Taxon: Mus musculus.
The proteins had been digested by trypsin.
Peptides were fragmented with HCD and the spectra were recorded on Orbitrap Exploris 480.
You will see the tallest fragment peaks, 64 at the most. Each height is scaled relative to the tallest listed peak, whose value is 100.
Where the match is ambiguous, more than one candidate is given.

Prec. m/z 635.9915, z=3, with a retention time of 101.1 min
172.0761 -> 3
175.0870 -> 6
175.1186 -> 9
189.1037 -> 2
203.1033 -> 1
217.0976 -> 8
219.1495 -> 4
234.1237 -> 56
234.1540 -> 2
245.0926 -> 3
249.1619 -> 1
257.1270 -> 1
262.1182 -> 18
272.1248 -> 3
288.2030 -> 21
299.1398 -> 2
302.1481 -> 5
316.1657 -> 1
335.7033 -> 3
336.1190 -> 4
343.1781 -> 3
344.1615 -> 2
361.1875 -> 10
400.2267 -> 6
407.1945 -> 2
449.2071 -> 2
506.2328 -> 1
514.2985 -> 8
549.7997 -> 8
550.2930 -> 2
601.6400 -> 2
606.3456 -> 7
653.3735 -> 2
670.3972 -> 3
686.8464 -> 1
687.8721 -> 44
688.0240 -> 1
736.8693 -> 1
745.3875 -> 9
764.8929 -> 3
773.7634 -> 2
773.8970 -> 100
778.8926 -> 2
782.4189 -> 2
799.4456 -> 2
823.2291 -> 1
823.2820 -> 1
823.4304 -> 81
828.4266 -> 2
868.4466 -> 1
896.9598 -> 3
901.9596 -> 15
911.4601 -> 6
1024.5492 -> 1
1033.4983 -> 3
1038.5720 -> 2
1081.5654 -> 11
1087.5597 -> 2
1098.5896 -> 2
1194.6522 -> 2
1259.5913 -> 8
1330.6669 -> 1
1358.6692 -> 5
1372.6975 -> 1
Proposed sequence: NFVGNYLGLEERPELR
Est. probability: 0.90
Modifications: none
Molecular formula: C85H132N24O26
Precursor mass error: -11.4 ppm
Stretches of unproven order: N1-F2, G4-N5, G8-E10, P13-E14
Explained peaks:
y1 175.12
y2 288.20
y4 514.30
y5 670.40
y5(2+) 335.70
y6 799.45
y6(2+) 400.23
y9 1098.59
y9(2+) 549.80
y10(2+) 606.35
y11(2+) 687.87
b2 262.12
b3 361.19
y5-NH3 653.37
y6-NH3 782.42
y7-NH3 911.46
y8-NH3 1024.55
y9-NH3 1081.57
y10-NH3 1194.65
y13-NH3(2+) 764.89
b2-NH3 245.09
b3-H2O 343.18
b3-NH3 344.16
b13-NH3(2+) 736.87
a2 234.12